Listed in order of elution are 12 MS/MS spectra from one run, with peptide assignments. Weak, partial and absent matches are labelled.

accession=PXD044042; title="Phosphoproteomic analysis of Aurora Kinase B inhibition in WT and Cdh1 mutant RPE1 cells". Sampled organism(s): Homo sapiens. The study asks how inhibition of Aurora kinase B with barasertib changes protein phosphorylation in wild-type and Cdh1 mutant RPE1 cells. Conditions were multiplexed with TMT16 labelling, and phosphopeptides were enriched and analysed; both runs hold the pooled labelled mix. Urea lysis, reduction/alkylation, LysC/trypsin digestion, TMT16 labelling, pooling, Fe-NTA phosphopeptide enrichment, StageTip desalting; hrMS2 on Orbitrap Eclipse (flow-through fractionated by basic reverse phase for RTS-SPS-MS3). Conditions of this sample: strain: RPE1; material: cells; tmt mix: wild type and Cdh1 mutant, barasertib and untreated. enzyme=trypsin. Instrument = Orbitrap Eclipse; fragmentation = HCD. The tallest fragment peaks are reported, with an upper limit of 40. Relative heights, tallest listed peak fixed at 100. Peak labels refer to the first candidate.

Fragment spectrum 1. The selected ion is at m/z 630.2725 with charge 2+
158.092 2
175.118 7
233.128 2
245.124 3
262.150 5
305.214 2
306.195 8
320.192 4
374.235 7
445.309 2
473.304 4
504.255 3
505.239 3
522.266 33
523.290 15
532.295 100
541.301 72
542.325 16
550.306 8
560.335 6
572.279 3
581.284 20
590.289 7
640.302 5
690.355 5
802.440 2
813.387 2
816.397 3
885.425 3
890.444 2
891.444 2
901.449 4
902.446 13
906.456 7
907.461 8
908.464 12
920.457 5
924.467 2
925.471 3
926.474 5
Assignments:
158.092,y1-NH3
175.118,y1
245.124,y2-NH3
262.150,y2
305.214,cleaved tag
473.304,b2-H3PO4
504.255,y4-H2O
505.239,y4-NH3
522.266,y4
581.284,p-H3PO4^2+
640.302,b3-H3PO4
690.355,y6-H3PO4
Call: [+304.2071]-S[+79.9663]VS[+79.9663]PYSR (99%)

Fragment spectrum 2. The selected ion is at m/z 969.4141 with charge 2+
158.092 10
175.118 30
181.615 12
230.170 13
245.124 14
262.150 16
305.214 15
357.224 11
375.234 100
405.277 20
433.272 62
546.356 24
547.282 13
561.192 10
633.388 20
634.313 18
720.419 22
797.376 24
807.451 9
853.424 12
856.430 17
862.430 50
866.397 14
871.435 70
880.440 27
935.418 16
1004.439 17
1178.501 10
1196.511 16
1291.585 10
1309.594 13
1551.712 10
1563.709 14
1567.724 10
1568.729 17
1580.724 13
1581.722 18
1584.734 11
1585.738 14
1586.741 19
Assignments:
158.092,y1-NH3
175.118,y1
245.124,y2-NH3
262.150,y2
305.214,cleaved tag
357.224,y3-H2O
375.234,y3
405.277,a1
433.272,b1
546.356,b2
547.282,y5
633.388,b3
634.313,y6
720.419,b4
797.376,y7
807.451,b5
866.397,y8-H3PO4
Call: [+304.2071]-QLSSSS[+79.9663]S[+79.9663]YSGDISR (95%)

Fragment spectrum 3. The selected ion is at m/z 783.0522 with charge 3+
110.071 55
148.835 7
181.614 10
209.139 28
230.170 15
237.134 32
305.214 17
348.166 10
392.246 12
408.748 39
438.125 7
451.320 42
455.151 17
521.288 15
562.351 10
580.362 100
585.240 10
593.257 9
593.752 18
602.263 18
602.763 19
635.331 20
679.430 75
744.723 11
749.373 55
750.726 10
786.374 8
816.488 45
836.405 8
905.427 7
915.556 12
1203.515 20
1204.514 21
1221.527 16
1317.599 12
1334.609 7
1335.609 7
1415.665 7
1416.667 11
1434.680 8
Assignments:
110.071,imm. H
209.139,internal VH-CO
237.134,internal VH
305.214,cleaved tag
392.246,b1
408.748,y4^2+
451.320,y1
521.288,b2
562.351,y2-H2O
580.362,y2
635.331,b3
679.430,y3
749.373,b4
816.488,y4
836.405,b5
905.427,b6-H3PO4
915.556,y5
1221.527,b9-H3PO4
1334.609,b10-H3PO4
1335.609,b10-H3PO4 13C
Call: [+304.2071]-SENNSS[+79.9663]NSDIVHVEK[+304.2071] (60%); else [+304.2071]-SENNSSNS[+79.9663]DIVHVEK[+304.2071] (40%)

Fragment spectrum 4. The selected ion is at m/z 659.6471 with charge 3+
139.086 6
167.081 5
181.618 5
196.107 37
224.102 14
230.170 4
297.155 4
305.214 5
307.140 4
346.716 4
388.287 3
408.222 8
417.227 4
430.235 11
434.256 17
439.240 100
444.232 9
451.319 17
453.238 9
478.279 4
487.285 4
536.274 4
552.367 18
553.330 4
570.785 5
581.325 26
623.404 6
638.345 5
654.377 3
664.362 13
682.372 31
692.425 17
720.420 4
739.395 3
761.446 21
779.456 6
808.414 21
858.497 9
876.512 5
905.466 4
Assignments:
305.214,cleaved tag
346.716,y4-H3PO4^2+
434.256,b1
451.319,y1
487.285,y7-H3PO4^2+
536.274,y7^2+
552.367,y2
553.330,a2
570.785,y8-H3PO4^2+
581.325,b2
623.404,y3
654.377,a3
664.362,b3-H2O
682.372,b3
692.425,y4-H3PO4
739.395,b4
779.456,y5-H3PO4
808.414,b5-H3PO4
876.512,y6-H3PO4
905.466,b6-H3PO4
Call: [+304.2071]-EFTGS[+79.9663]PPSS[+79.9663]ATK[+304.2071] (95%); else [+304.2071]-EFTGS[+79.9663]PPS[+79.9663]SATK[+304.2071] (5%)

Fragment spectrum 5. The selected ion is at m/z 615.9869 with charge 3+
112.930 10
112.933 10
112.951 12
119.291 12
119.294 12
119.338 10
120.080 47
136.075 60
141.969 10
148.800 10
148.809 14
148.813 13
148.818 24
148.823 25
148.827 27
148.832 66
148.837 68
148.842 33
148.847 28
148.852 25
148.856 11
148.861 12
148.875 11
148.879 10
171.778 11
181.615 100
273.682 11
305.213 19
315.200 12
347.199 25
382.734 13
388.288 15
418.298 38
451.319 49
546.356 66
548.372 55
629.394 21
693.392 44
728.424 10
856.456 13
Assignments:
120.080,imm. F
136.075,imm. Y
305.213,cleaved tag
418.298,b1
451.319,y1
546.356,b2
548.372,y2
629.394,b3-CH4SO
693.392,b3
856.456,b4
Call: [+304.2071]-LQM[+15.9949]YFQS[+79.9663]PK[+304.2071] (99%)

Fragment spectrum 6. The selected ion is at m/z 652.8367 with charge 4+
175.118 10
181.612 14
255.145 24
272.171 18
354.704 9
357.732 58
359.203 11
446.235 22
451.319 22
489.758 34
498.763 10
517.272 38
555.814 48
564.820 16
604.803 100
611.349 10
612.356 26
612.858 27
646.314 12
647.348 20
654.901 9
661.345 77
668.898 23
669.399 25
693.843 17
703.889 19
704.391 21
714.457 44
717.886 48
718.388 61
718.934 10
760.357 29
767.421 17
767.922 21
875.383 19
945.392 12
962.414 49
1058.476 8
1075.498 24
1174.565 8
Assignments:
175.118,y1
255.145,y2-NH3
272.171,y2
357.732,b4-H3PO4^2+
359.203,y3
446.235,y4
489.758,b6-H2O^2+
498.763,b6^2+
517.272,y5
555.814,b8-H3PO4^2+
604.803,b8^2+
612.356,b9-H3PO4^2+
612.858,b9-H3PO4^2+ 13C
646.314,y6
661.345,b9^2+
668.898,b10-H3PO4^2+
669.399,b10-H3PO4^2+ 13C
714.457,b4-H3PO4
717.886,b10^2+
718.388,b10^2+ 13C
760.357,y7
767.421,b11^2+
767.922,b11^2+ 13C
875.383,y8
945.392,y9-NH3
962.414,y9
1058.476,y10-NH3
1075.498,y10
1174.565,y11
Call: [+304.2071]-GRLT[+79.9663]PSPDIIVLSDNEASSPR (95%)

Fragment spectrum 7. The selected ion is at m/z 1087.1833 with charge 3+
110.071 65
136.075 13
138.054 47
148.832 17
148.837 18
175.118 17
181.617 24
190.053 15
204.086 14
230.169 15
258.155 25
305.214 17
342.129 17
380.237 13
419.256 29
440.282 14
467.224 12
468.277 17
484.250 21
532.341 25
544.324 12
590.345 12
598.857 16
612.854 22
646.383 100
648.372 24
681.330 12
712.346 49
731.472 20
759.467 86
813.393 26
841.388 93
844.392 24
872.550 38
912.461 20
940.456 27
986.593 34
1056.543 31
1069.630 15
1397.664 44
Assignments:
110.071,imm. H
136.075,imm. Y
175.118,y1
258.155,y2-CH4SO
305.214,cleaved tag
342.129,internal PED
419.256,b1
484.250,y4-CH4SO
532.341,b2
612.854,b8^2+
646.383,b3
648.372,b9^2+
731.472,a4
759.467,b4
872.550,b5
986.593,b6
1069.630,b7-H2O
Call: [+304.2071]-NLNIINTHAYNQPEDLVYS[+79.9663]QPEM[+15.9949]R (40%); else [+304.2071]-NLNIINTHAYNQPEDLVY[+79.9663]SQPEM[+15.9949]R (25%); else [+304.2071]-NLNIINTHAY[+79.9663]NQPEDLVYSQPEM[+15.9949]R (20%)

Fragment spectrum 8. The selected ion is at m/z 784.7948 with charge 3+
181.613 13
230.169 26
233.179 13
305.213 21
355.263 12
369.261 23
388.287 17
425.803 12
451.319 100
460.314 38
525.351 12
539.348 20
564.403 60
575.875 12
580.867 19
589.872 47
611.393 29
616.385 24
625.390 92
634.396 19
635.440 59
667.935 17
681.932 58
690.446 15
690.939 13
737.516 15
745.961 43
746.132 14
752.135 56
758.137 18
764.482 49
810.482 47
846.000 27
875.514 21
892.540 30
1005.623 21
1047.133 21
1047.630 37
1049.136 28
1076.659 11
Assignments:
305.213,cleaved tag
369.261,b1^2+
425.803,b2^2+
451.319,y1
460.314,b3-H3PO4^2+
539.348,b5-H3PO4^2+
564.403,y2
589.872,b6-H3PO4^2+
625.390,b7-H3PO4^2+
635.440,y3
681.932,b8-H3PO4^2+
737.516,b1
745.961,b9-H3PO4^2+
752.135,p-H3PO4^3+
764.482,y4
810.482,b10-H3PO4^2+
846.000,b11-H3PO4^2+
875.514,y5-NH3
892.540,y5
1005.623,y6
1076.659,y7
Call: [+304.2071]-K[+304.2071]IS[+79.9663]GTTALQEALK[+304.2071] (90%); else [+304.2071]-K[+304.2071]ISGT[+79.9663]TALQEALK[+304.2071] (5%)

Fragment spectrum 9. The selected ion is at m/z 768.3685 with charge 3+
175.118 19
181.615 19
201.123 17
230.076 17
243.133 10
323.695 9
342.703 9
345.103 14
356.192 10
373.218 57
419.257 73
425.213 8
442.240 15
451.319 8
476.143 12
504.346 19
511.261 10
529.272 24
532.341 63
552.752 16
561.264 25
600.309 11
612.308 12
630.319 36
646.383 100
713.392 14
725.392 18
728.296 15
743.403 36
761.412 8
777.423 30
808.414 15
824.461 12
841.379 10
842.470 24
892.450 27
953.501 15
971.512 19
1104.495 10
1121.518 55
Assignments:
175.118,y1
230.076,internal DN
243.133,internal LE
345.103,internal DND
356.192,y3-NH3
373.218,y3
419.257,b1
442.240,y4-H3PO4
476.143,internal MDND
504.346,a2
529.272,y5-H3PO4
532.341,b2
630.319,y6-H3PO4
646.383,b3
728.296,y6
743.403,y7-H3PO4
777.423,b4
841.379,y7
842.470,y8-H3PO4
892.450,b5
971.512,y9-H3PO4
1104.495,b7-NH3
1121.518,b7
Call: [+304.2071]-NINMDNDLEVLTSS[+79.9663]PTR (98%)

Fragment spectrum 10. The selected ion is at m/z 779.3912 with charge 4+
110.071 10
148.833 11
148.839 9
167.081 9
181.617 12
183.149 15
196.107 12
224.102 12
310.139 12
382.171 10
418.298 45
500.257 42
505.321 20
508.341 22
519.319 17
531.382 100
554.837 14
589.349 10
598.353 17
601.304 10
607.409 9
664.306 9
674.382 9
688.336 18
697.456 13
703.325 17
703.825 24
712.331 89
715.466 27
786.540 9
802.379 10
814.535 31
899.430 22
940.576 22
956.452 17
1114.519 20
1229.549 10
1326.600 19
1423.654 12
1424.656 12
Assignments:
310.139,internal PPD
418.298,b1
500.257,y4
531.382,b2
601.304,y5
688.336,y6
697.456,b4-H2O
703.325,y14-H2O^2+
703.825,y14-H2O^2+ 13C
712.331,y14^2+
715.466,b4
786.540,a5
802.379,y7
814.535,b5
899.430,y8
940.576,b7-H3PO4
956.452,y9
1114.519,y11
1229.549,y12
1326.600,y13
1423.654,y14
1424.656,y14 13C
Call: [+304.2071]-LIPSVGS[+79.9663]PASSTPLPPDGTGPNSTPNNR (98%)

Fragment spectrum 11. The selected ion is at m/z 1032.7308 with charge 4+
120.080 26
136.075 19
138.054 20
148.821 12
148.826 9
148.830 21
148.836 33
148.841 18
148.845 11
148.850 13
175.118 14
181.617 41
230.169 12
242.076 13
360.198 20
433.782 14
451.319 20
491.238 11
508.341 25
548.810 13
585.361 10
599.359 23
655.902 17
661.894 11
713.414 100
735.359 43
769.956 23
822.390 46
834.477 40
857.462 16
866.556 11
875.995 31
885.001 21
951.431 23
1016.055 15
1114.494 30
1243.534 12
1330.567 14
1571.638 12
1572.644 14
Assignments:
120.080,imm. F
136.075,imm. Y
175.118,y1
360.198,y4
433.782,b2^2+
491.238,y5
599.359,b5^2+
655.902,b6^2+
713.414,b7^2+
735.359,y7
769.956,b8^2+
822.390,y8
834.477,b9^2+
866.556,b2
875.995,b10-H2O^2+
885.001,b10^2+
951.431,y9
1114.494,y10
1243.534,y11
1330.567,y12
1571.638,y15-H3PO4
1572.644,y15-H3PO4 13C
Call: [+304.2071]-EK[+304.2071]PSFIDLETFNAGSDVGS[+79.9663]DSEYESPFMGGAR (75%); else [+304.2071]-EK[+304.2071]PSFIDLETFNAGS[+79.9663]DVGSDSEYESPFMGGAR (15%)

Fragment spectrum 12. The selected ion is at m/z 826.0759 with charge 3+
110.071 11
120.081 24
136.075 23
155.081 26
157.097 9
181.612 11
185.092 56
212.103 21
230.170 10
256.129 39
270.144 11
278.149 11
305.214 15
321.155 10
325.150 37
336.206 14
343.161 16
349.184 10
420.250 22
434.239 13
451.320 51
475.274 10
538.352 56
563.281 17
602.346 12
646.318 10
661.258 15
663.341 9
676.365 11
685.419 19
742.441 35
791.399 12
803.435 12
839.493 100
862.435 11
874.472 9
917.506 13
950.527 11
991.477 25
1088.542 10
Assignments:
120.081,imm. F
155.081,internal PG
157.097,a2
185.092,b2
256.129,b3
305.214,cleaved tag
325.150,b4-H2O
343.161,b4
420.250,y5^2+
451.320,y1
475.274,y6-H2O^2+
538.352,y2
661.258,internal PPGS[+79.9663]LE
685.419,y3
742.441,y4
839.493,y5
950.527,y6-NH3
Call: [+42.0106]-AAASVT[+79.9663]PPGS[+79.9663]LELLQPGFSK[+304.2071] (85%)